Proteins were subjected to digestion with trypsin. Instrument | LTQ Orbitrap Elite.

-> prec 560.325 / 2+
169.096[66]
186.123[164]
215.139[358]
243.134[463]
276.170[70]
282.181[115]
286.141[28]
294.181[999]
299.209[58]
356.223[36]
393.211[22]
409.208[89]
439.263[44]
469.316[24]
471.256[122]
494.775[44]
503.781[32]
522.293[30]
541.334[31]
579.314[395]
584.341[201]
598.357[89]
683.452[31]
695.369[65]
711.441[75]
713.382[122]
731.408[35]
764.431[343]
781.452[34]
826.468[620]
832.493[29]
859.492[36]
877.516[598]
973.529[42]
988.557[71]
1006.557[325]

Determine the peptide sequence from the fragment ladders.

The neutral mass calculated from the precursor m/z 560.325 and charge 2+ is 1118.635 Da.

y ladder, starting at 19.018 for water plus a proton, read from the C-terminus:
y2 294.181: +275.163 = a gap (could be F + K, in either order)
y3 409.208: +115.027 = D
y4 522.293: +113.085 = L/I
y5 579.314: +57.021 = G
y6 764.431: +185.117 = K(+57.02)
y7 877.516: +113.085 = L/I
y8 1006.557: +129.041 = E
Spacing between the final y ion and MH+: 113.09 = L/I

b ions read from the N-terminal end; the starting point is a proton (1.007):
b2 243.134: +242.127 = a gap (could be E + L/I, or K + N, in either order)
b 541.334: +298.200 = a gap, left open
b 598.357: +57.023 = G
b 711.441: +113.084 = L/I
b 826.468: +115.027 = D
b 973.529: +147.061 = F
Last b -> MH+ - H2O (whole peptide): 128.10 = K

For the matched peptide, IELK(cam)GIDFK, the calculated mass is 1118.634 Da. Note that the steps do not separate L from I.

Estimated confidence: fairly confident, 90%
Explained peaks:
a2: 215.139
b2: 243.134
y2-18: 276.170
GID internal: 286.141
y2: 294.181
LK(cam) internal: 299.209
y3: 409.208
y7^2: 439.263
LK(cam)GI internal: 469.316
K(cam)GID internal: 471.256
y8-18^2: 494.775
y8^2: 503.781
y4: 522.293
b4: 541.334
y5: 579.314
b5: 598.357
b6: 711.441
y6: 764.431
b7: 826.468
y7: 877.516
b8: 973.529
y8-18: 988.557
y8: 1006.557